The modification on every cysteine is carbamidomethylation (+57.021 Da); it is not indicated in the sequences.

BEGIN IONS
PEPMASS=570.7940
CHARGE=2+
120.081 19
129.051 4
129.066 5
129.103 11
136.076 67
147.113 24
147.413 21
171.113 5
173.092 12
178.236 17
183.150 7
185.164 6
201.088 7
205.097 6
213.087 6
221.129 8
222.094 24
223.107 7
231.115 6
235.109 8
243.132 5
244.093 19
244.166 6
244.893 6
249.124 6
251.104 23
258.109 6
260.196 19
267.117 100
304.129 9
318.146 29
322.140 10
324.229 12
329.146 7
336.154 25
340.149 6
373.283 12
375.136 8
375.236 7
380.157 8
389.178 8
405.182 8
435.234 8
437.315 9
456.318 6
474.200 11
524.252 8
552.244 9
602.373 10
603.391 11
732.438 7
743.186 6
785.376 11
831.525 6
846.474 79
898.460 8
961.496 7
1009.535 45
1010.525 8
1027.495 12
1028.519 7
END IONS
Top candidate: MYNEMVLLK, 99%
Modified residues: none
Theoretical neutral mass: 1139.5719 Da
Precursor error: +1.4 ppm
Explained intensity: 48%
Backbone bonds with an ion: 7 of 8
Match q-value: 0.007
Order not shown by the fragments: M5-V6
Labelled peaks: {"267.117": "a2", "846.474": "y7", "136.076": "immonium Y", "1009.535": "y8", "147.113": "y1", "260.196": "y2", "244.093": "int NE", "373.283": "y3", "129.103": "y1-H2O", "474.200": "int NEMV", "603.391": "y5", "375.136": "int NEM", "732.438": "y6", "231.115": "int MV"}

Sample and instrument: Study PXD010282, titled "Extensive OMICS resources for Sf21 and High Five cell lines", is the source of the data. Organisms in this study: Spodoptera frugiperda and Trichoplusia ni. Conditions of this sample: strain: High Five; material: cells; extract: tryptic peptides, high pH reversed-phase prefractionated; method: MaxQuant Andromeda peak list, HCD FTMS. The sample was digested using trypsin. Where isotope peaks gave a fragment's charge, it was converted to its singly charged m/z.